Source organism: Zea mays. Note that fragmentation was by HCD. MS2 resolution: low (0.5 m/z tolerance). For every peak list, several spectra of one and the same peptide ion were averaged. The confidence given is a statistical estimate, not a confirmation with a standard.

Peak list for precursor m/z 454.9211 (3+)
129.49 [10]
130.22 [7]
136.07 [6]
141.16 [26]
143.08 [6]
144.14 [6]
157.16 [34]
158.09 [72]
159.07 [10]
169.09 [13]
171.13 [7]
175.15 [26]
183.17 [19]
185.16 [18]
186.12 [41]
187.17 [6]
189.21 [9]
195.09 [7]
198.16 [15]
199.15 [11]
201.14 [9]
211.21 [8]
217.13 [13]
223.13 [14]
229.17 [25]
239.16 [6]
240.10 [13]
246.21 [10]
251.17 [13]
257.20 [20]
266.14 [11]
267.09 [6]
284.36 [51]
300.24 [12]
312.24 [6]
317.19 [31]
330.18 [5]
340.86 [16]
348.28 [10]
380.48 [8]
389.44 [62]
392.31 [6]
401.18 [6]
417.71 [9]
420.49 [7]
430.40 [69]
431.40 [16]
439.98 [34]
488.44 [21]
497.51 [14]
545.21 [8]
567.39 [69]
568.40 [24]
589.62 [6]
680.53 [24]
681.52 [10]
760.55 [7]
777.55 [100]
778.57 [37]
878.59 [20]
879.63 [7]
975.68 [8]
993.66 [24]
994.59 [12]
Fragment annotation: y1 +R = 175.15, y2 +A = 246.21, y3 +A = 317.19, y4 +L = 430.40, y5 +H = 567.39, y5^2 = 284.36, y6 +L = 680.53, y6^2 = 340.86, y7 +P = 777.55, y7^2 = 389.44, y8 +T = 878.59, y8^2 = 439.98, y9 +D = 993.66, y9^2 = 497.51, y11^2 +AL = 589.62, b2 +NA = 186.12, b3 +A = 257.20, y1-H2O = 157.16, y3-NH3 = 300.24, y7-NH3 = 760.55, y9-H2O^2 = 488.44, b2-NH3 = 169.09, b3-H2O = 239.16, b3-NH3 = 240.10, a2 = 158.09, a3 or y2-NH3 = 229.17, y4 13C = 431.40, y5 13C = 568.40, y6 13C = 681.52, y7 13C = 778.57, y8 13C = 879.63, y9 13C = 994.59
What it could be:
#1 NAALDTPLHLAAR | 99%
Elemental formula: C59H99N19O18 | Intensity explained: 75% | Cleavages seen: 11 of 12 | Order taken from the database: N1-A2